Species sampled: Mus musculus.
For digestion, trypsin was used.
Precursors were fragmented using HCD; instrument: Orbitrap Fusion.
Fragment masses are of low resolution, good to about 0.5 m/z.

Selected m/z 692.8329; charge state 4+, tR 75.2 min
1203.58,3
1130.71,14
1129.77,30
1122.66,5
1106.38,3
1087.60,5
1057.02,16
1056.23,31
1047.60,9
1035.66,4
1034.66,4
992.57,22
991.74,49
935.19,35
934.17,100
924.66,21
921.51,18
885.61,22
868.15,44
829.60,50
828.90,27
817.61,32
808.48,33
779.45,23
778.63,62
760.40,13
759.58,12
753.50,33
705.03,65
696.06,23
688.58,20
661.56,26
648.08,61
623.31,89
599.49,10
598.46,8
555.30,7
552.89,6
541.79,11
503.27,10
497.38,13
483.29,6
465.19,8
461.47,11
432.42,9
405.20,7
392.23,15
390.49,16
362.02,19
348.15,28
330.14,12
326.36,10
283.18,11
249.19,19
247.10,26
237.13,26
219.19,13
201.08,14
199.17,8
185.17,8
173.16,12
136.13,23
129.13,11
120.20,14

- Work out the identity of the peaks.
  497.38 = y4 | 249.19 = y4 2+ | 362.02 = y7 2+ | 390.49 = y8 2+ | 541.79 = y10 2+ | 599.49 = y11 2+ | 648.08 = y12 2+ | 432.42 = y12 3+ | 705.03 = y13 2+ | 778.63 = y14 2+ | 828.90 = y15 2+ | 885.61 = y16 2+ | 934.17 = y17 2+ | 623.31 = y17 3+ | 991.74 = y18 2+ | 661.56 = y18 3+ | 1056.23 = y19 2+ | 1129.77 = y20 2+ | 753.50 = y20 3+ | 247.10 = b2 | 348.15 = b3 | 696.06 = y13-H2O 2+ | 330.14 = b3-H2O | 219.19 = a2 | 483.29 = a4 | 688.58 = precursor-H2O 4+ | 120.20 = imm F | 136.13 = imm Y

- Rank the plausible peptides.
  MDTYFEDPLTFNPDRFGPGAPKPR
How sure: high
Other candidates: none found

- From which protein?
  Cholesterol 24-hydroxylase (Cyp46a1, Q9WVK8), residues 401 to 424.

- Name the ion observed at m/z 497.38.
  m/z 497.38 represents y4, namely the last 4 residues (PKPR), charge 1+.